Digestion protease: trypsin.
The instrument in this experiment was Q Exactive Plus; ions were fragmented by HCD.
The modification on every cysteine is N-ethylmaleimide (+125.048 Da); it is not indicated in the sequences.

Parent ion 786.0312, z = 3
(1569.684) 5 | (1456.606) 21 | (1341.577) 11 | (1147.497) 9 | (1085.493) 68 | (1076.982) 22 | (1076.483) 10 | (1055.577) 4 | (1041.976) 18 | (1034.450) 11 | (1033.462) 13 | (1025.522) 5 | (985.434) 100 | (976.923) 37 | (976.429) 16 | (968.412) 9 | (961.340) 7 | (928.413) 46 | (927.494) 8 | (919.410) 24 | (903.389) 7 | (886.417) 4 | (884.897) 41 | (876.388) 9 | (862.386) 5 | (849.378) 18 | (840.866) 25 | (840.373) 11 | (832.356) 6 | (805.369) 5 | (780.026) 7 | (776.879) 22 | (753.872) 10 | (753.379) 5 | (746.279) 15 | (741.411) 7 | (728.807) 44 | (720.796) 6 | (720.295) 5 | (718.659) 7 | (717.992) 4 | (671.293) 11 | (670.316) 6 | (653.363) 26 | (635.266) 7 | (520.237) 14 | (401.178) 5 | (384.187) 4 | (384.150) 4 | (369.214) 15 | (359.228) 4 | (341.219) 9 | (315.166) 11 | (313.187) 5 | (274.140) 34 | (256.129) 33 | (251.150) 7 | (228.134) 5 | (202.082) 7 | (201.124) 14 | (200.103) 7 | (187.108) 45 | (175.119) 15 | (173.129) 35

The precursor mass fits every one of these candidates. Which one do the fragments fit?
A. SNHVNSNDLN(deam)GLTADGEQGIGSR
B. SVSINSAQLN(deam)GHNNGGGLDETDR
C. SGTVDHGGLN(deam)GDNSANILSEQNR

The answer is B, SVSINSAQLN(deam)GHNNGGGLDETDR.

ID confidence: secure
Labelled peaks:
985.434 → y_19^2+
1085.493 → y_21^2+
928.413 → y_18^2+
187.108 → b_2
728.807 → y_14^2+
884.897 → y_17^2+
976.923 → y_19-17^2+
173.129 → SI-28 internal
274.140 → b_3
256.129 → b_3-18
840.866 → y_16-17^2+
919.410 → y_9
1076.982 → y_21-17^2+
1456.606 → y_14
1041.976 → y_20^2+
849.378 → y_16^2+
976.429 → y_19-18^2+
369.214 → b_4-18
175.119 → y_1
520.237 → y_4
201.124 → SI internal
1033.462 → y_10
671.293 → y_13^2+
315.166 → SIN internal
1341.577 → y_13
840.373 → y_16-18^2+
1076.483 → y_21-18^2+
876.388 → y_17-17^2+
1147.497 → y_11
200.103 → AQ internal
202.082 → NS internal
635.266 → y_5
780.026 → precursor-18^3+
720.796 → y_14-17^2+ isotope
1569.684 → y_15
805.369 → y_7
401.178 → NSAQ internal
313.187 → AQL internal
228.134 → IN internal
720.295 → y_14-17^2+
862.386 → y_8